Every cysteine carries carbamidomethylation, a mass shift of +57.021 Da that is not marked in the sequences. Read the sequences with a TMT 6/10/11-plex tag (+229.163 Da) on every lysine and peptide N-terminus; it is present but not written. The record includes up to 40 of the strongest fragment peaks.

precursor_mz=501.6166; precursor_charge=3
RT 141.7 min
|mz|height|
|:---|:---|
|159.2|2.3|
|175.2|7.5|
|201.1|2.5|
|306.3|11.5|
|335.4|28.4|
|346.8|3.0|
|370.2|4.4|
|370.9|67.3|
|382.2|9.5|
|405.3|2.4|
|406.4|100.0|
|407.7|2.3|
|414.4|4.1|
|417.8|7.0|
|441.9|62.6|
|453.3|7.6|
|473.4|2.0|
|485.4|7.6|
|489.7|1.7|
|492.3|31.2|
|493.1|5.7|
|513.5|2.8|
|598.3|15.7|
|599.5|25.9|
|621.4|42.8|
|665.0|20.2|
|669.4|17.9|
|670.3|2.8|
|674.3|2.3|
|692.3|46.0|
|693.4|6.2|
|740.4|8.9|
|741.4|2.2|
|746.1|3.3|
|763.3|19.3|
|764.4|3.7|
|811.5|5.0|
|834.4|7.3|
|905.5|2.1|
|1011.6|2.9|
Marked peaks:
imm(W): 159.2
y1: 175.2
y2: 306.3
b5(2+): 335.4
y5(2+): 346.8
b6(2+): 370.9
y6(2+): 382.2
b7(2+): 406.4
b2: 414.4
y7(2+): 417.8
b8(2+): 441.9
y8(2+): 453.3
b3: 485.4
y3: 492.3
y3+i: 493.1
b4: 598.3
b10(2+): 599.5
y4: 621.4
b11(2+): 665.0
b5: 669.4
b5+i: 670.3
y5-H2O: 674.3
y5: 692.3
y5+i: 693.4
b6: 740.4
b6+i: 741.4
y6: 763.3
y6+i: 764.4
b7: 811.5
y7: 834.4
y8: 905.5
b9: 1011.6
Call: LAAIAAAAEWMR
Confidence: 99%
Close rivals: none close
Modifications: only the fixed ones
Molecular formula: C65[13C]4H112N17[15N]O17S
Monoisotopic mass: 1501.8278 Da
Mass error: +0.1 ppm
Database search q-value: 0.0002
From protein: Uncharacterized protein (PAPYR_7483, A0ABQ8UD57)
Taxon: Paratrimastix pyriformis
Observed mass: 1501.828 Da
Residues whose order the peaks leave open: L1-A2

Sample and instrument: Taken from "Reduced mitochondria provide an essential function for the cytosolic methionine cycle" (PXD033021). The sample was taken from Paratrimastix pyriformis. The study maps the subcellular proteome of the free-living anaerobic flagellate Paratrimastix pyriformis, which has reduced mitochondria, using LOPIT. Differential centrifugation fractions were TMT-labelled, pooled into one multiplex and split into high-pH reversed-phase fractions, to assign proteins to organelles including those of one-carbon folate metabolism. Sample conditions: material: cells; tmt channels: differential centrifugation subcellular fractions (LOPIT). Proteins were subjected to digestion with trypsin. The instrument in this experiment was Orbitrap Fusion; ions were fragmented by CID. Expect fragment mass errors of up to 0.5 m/z.